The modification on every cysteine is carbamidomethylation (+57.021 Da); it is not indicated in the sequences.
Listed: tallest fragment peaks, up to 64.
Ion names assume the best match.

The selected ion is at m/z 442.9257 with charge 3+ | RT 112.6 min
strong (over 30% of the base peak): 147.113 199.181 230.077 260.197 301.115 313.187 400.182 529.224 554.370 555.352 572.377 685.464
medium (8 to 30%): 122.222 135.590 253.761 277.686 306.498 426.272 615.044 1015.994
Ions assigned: 147.11 (y1 +K), 260.20 (y2 +I), 572.38 (y5 +QAI), 685.46 (y6 +I), 230.08 (b2 +ND), 301.12 (b3 +A), 400.18 (b4 +V), 529.22 (b5 +E), 555.35 (y5-NH3), 313.19 (int. IQA), 426.27 (int. IIQA)
Suggested sequence: NDAVEIIQAIIK
Match confidence: confident, 99%
Modifications: none
Backbone bonds with an ion: 8 of 11
Source protein: Protein purity of essence (LOC113494523, A0A7E5VK81)
Residues: 29-40
Neutral mass: 1325.755 Da

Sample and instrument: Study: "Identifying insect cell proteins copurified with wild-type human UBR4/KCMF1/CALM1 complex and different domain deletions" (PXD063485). The sample was prepared from Trichoplusia ni. Conditions of this sample: strain: High Five cells; material: purified recombinant human UBR4/KCMF1/CALM1 complex with copurified insect proteins; extract: HisTrap affinity and size-exclusion purification. For digestion, trypsin was used. Instrument: Orbitrap Exploris 480, HCD.